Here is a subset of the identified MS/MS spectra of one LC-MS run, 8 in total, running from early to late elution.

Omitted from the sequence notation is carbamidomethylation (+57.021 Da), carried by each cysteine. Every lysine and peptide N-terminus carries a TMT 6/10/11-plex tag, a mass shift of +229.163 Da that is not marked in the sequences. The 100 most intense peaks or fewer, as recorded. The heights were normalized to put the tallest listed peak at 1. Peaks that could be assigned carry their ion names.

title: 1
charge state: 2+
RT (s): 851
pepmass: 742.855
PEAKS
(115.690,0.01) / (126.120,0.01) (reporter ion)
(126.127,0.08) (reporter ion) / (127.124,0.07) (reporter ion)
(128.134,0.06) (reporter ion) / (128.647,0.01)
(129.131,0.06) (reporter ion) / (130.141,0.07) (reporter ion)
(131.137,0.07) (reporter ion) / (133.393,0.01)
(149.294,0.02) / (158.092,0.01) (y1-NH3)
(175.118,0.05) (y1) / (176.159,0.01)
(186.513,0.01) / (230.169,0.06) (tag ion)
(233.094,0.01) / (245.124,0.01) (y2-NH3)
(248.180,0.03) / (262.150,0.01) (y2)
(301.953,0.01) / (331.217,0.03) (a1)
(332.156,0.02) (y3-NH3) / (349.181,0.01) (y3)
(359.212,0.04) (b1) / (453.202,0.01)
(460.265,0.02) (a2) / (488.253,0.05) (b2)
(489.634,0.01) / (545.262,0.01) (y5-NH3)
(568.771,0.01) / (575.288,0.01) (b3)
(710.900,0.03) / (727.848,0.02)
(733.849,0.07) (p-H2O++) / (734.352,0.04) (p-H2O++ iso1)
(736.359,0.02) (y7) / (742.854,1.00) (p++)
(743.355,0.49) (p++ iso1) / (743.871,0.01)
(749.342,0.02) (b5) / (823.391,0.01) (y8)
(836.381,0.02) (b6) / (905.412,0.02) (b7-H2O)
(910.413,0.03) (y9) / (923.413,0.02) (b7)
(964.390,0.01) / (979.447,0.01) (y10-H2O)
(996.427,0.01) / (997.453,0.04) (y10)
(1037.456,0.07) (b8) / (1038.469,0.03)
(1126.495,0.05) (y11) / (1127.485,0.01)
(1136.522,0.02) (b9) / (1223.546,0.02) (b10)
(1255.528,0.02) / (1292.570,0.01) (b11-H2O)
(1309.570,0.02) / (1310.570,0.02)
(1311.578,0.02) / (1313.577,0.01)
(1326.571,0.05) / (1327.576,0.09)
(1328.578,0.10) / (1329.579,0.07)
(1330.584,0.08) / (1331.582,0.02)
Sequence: EESSSSSNVSSR
Match confidence: 0.99

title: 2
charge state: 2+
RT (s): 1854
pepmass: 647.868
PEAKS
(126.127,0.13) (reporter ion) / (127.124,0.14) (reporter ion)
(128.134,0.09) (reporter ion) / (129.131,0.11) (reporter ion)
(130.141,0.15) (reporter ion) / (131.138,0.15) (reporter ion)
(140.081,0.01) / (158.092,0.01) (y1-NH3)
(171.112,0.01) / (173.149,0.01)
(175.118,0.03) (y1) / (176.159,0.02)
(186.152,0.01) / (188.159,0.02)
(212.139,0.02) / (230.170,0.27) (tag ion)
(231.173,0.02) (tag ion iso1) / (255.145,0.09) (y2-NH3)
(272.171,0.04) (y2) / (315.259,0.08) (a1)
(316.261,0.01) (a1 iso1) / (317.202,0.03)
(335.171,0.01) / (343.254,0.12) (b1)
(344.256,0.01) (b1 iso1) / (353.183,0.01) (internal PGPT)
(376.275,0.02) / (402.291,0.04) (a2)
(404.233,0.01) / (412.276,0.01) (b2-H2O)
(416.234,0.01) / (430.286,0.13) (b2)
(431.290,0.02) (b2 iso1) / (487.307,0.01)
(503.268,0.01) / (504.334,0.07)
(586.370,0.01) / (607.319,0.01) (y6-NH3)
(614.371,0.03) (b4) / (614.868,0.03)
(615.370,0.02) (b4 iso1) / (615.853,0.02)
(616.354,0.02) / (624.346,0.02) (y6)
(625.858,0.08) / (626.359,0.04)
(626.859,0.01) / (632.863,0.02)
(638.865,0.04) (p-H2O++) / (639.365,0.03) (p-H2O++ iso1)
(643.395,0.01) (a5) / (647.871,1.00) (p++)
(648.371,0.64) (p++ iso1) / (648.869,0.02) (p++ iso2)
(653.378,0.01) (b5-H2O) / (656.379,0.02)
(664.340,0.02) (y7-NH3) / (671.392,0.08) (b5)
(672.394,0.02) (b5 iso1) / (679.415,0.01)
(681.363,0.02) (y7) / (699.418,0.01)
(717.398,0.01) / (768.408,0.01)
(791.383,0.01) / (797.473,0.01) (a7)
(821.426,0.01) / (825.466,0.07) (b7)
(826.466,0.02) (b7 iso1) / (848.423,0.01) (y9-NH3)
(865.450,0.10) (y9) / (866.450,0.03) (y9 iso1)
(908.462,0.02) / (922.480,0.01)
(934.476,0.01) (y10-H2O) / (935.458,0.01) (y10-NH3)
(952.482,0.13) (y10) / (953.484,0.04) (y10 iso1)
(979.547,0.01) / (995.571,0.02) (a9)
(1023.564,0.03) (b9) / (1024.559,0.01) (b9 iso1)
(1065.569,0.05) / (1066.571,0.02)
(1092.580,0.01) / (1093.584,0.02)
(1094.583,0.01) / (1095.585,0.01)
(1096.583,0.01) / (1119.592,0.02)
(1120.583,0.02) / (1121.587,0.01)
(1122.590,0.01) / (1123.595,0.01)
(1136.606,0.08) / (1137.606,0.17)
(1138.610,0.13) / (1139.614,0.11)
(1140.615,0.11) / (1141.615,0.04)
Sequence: LSPSGPGPTPR
Match confidence: 0.99

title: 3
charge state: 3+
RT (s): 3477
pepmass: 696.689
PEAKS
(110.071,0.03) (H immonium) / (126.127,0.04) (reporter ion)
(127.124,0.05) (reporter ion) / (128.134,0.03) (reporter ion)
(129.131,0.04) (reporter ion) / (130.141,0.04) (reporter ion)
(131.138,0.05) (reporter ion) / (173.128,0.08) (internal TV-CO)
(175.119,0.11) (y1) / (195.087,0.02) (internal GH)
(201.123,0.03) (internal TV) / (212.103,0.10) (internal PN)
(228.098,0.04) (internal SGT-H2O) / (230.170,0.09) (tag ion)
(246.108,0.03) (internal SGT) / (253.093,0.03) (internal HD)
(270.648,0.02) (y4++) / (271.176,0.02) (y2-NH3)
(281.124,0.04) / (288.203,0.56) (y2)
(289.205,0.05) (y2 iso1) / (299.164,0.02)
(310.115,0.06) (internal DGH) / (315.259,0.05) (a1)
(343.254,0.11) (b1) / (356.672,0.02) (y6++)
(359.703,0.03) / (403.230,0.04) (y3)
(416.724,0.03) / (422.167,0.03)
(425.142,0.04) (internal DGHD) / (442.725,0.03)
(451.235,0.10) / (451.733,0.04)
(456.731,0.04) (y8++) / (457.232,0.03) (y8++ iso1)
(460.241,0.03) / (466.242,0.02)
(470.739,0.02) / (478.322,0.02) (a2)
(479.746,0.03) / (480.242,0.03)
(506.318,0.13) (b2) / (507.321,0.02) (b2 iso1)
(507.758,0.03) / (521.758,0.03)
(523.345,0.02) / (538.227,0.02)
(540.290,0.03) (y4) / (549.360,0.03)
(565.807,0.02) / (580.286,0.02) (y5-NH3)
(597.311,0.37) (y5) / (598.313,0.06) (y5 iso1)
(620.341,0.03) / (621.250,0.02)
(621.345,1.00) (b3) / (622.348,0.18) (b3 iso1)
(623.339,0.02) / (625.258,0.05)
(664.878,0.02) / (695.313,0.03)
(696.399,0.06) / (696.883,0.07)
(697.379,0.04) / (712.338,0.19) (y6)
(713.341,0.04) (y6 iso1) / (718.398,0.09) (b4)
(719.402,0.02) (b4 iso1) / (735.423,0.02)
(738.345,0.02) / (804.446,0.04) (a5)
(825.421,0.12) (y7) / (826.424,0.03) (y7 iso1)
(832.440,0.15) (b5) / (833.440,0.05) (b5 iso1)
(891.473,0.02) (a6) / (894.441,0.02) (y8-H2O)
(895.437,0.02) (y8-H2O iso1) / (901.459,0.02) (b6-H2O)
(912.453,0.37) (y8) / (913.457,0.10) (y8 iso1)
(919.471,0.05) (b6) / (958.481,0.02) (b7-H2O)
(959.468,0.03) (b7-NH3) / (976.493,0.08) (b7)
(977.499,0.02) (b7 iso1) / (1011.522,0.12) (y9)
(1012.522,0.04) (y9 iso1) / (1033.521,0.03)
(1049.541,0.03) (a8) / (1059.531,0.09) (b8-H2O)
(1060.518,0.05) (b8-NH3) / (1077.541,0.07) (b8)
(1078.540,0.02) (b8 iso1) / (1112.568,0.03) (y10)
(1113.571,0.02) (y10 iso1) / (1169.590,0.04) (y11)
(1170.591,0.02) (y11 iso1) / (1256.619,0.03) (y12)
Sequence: LYDPNSGTVSLDGHDIR
Match confidence: 0.99

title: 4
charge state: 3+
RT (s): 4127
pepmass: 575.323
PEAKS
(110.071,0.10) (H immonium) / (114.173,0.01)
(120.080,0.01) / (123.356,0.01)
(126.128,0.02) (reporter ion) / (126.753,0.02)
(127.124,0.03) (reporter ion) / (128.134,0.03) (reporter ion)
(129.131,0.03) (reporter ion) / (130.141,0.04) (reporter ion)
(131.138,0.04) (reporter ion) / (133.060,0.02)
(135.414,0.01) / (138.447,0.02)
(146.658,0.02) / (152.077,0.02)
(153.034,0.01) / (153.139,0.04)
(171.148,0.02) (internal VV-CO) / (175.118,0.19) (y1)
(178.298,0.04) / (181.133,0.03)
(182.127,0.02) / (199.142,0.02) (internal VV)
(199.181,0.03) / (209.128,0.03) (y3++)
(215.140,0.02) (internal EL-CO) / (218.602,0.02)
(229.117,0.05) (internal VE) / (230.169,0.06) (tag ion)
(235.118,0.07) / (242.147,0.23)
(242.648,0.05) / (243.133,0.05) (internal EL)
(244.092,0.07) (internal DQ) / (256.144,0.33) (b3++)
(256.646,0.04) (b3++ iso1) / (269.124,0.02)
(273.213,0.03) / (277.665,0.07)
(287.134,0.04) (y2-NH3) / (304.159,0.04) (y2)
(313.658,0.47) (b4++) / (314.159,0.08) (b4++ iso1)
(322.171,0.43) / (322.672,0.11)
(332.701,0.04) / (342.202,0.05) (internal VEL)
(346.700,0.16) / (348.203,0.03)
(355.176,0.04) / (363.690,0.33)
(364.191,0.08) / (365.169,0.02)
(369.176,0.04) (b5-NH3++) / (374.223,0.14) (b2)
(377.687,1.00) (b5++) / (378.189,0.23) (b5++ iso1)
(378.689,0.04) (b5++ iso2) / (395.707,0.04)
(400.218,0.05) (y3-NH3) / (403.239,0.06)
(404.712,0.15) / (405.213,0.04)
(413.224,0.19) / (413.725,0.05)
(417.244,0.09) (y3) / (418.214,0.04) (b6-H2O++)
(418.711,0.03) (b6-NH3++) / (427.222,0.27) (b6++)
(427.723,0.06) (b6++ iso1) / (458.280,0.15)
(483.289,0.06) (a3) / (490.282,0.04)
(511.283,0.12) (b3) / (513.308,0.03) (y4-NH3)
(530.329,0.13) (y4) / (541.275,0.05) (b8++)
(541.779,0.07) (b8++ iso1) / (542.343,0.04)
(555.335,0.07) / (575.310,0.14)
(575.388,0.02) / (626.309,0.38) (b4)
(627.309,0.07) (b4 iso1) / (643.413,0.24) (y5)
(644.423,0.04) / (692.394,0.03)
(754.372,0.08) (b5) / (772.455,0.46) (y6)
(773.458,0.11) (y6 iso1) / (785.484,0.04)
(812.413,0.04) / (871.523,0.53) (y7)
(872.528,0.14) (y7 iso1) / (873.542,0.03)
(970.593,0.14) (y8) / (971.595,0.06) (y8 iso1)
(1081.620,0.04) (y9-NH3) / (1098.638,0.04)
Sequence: SGHDQVVELLLER
Match confidence: 0.99

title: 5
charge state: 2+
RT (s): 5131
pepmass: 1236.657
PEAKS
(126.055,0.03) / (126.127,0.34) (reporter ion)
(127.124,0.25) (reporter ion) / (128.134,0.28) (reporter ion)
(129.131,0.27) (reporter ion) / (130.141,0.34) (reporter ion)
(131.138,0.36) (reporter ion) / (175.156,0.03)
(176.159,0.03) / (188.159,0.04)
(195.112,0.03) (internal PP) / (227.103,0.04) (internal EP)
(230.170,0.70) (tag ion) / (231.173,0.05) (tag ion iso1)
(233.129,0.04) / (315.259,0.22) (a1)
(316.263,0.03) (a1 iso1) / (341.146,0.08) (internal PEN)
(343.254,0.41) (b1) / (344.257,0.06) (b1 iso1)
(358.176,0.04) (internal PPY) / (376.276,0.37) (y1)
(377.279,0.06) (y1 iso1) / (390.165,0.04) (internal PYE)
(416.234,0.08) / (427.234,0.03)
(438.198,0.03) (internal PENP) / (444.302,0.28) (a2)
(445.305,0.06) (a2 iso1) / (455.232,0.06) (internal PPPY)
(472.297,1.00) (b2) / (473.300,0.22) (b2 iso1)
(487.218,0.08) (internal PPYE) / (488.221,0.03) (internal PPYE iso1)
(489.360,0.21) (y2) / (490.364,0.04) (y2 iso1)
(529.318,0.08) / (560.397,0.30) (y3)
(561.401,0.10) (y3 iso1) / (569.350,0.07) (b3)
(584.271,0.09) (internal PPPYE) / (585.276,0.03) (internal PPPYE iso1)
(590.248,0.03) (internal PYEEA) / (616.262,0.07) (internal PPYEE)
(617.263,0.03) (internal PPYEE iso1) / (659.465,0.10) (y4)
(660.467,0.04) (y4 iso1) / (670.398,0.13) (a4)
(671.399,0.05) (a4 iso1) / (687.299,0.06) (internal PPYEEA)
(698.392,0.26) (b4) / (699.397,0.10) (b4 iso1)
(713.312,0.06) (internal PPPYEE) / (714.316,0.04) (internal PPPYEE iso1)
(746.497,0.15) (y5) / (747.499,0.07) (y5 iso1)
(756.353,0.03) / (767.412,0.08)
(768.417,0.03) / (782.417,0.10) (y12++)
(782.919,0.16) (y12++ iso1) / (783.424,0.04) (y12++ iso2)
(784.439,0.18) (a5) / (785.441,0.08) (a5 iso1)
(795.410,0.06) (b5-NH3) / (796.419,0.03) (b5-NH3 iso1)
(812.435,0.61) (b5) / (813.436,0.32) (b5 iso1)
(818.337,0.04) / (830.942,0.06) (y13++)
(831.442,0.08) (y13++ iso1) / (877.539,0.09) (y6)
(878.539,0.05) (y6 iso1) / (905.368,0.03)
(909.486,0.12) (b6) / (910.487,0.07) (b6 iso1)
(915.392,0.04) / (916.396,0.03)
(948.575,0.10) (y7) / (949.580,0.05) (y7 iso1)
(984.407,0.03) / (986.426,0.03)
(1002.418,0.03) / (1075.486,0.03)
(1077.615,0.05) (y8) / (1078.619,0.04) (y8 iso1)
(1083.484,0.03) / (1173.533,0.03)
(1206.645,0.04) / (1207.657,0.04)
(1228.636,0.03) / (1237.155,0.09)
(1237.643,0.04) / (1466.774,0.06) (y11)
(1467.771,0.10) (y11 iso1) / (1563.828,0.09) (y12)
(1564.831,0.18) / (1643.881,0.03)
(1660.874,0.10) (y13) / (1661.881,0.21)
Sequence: LEPENPPPYEEAMSVALK
Match confidence: 0.99

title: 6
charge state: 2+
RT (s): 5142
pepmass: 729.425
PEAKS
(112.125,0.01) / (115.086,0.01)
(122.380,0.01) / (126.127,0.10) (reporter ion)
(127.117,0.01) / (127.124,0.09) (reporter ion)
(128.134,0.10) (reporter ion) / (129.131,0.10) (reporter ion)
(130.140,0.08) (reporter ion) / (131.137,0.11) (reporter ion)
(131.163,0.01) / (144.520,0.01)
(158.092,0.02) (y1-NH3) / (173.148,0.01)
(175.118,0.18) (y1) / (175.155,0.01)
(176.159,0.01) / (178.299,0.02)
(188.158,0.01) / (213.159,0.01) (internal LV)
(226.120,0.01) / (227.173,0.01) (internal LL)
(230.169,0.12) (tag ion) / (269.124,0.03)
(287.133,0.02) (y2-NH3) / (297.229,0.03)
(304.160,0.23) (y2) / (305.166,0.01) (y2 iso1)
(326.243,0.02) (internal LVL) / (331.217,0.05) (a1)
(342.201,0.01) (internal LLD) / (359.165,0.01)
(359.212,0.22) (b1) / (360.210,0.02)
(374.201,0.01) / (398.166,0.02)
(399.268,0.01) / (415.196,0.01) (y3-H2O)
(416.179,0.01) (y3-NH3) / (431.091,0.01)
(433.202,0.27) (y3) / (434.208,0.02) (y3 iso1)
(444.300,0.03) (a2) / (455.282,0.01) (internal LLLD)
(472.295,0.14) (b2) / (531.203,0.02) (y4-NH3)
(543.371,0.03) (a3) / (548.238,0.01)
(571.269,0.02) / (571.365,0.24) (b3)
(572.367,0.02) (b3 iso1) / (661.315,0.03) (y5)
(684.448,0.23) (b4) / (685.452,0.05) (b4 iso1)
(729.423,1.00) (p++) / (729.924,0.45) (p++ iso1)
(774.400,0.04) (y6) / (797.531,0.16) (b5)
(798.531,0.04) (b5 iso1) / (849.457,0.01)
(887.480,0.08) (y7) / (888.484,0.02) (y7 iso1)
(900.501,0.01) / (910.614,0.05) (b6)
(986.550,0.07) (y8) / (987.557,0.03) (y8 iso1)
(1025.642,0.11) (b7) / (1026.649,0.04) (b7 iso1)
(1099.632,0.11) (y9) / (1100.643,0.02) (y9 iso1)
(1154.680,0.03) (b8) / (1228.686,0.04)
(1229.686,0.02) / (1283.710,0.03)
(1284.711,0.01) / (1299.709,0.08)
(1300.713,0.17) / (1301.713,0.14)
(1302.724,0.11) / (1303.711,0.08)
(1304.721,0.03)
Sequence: ELVLLLDEER
Match confidence: 0.99

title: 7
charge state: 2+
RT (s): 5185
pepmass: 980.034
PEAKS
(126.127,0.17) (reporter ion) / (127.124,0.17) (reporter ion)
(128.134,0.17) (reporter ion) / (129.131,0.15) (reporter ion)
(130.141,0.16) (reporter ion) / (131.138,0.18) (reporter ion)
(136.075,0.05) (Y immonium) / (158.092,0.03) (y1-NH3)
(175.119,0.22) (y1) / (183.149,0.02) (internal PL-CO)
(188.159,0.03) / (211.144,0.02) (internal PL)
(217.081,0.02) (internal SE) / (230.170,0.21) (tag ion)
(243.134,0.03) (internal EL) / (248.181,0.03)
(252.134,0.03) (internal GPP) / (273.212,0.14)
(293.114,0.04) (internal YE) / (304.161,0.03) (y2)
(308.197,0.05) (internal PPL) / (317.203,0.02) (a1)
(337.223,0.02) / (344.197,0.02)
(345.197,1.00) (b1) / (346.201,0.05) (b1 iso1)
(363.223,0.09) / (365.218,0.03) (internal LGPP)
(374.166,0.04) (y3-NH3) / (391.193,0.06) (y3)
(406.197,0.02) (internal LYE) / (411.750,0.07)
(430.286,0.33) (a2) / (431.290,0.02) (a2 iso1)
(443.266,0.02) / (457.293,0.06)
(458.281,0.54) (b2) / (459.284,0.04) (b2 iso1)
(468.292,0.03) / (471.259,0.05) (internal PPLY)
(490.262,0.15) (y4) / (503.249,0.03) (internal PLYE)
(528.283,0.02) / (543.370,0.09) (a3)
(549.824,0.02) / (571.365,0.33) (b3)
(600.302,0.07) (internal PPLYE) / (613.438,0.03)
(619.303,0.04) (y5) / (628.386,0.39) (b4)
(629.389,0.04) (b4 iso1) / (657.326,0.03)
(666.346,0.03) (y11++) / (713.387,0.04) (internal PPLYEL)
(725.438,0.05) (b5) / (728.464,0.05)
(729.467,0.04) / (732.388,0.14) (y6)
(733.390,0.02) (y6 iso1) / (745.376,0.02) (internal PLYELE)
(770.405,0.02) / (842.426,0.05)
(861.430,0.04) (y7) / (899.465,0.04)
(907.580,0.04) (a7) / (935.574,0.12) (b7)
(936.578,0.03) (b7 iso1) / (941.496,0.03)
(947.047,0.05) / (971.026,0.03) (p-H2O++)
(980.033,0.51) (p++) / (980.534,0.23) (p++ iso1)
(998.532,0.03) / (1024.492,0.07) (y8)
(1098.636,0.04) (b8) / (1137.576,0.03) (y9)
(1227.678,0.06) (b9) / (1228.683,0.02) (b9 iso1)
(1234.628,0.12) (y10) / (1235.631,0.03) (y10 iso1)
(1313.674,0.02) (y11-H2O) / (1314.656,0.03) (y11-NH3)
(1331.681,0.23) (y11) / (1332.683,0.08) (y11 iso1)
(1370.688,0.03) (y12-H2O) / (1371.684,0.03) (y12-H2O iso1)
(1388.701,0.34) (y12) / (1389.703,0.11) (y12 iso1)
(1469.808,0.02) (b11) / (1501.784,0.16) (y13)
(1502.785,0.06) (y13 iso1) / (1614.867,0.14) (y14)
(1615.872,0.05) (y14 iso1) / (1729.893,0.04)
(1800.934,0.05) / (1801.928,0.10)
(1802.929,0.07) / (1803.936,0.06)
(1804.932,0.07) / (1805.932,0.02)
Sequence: DILGPPLYELEVSER
Match confidence: 0.99

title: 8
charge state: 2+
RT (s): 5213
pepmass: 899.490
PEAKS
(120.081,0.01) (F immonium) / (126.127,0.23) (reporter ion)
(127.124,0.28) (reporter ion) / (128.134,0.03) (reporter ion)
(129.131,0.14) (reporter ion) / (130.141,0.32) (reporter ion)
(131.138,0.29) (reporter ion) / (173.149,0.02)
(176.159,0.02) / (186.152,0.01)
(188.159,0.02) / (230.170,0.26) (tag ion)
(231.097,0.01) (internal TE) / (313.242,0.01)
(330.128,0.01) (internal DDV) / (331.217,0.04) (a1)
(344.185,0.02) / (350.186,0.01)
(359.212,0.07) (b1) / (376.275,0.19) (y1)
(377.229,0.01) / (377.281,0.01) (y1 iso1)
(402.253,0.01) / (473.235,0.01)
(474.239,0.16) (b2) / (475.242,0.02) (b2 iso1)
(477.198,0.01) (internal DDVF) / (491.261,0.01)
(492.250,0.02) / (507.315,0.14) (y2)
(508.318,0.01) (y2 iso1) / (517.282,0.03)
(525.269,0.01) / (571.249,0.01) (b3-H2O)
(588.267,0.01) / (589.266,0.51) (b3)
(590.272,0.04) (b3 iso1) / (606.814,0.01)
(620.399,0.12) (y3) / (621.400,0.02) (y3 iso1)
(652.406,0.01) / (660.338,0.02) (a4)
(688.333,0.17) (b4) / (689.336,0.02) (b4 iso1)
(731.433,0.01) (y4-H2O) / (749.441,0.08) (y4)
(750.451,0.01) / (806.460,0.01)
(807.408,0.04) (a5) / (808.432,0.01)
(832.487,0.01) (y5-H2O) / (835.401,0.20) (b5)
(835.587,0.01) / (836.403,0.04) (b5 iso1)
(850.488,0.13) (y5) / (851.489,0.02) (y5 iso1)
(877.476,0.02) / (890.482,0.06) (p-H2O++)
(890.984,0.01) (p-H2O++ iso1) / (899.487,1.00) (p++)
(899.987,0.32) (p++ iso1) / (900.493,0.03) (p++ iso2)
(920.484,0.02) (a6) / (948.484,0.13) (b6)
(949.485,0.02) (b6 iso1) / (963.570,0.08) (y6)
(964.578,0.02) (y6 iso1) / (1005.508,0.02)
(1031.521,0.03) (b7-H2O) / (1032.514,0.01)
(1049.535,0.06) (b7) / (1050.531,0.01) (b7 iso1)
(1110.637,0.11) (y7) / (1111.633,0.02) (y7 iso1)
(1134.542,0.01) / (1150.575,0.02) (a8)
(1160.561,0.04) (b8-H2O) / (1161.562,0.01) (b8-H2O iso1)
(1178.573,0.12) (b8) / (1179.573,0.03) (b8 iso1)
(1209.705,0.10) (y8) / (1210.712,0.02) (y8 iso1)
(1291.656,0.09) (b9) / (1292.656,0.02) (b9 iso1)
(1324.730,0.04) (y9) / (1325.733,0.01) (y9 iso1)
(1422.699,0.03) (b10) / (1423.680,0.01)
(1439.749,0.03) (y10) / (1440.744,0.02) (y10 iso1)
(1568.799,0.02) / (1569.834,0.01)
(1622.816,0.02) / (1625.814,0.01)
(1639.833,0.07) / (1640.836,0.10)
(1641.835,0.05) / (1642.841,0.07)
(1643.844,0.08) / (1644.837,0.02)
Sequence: EDDVFLTELMK
Match confidence: 0.99

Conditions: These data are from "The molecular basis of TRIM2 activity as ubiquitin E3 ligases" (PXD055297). The study's record names Homo sapiens and Mus musculus. Recorded for this sample: method: TMT isobaric labelling, high pH reversed-phase fractionation, nanoLC-MS/MS DDA; fraction: fraction 10. Enzymatic digestion was performed using trypsin. The fragments were produced by HCD.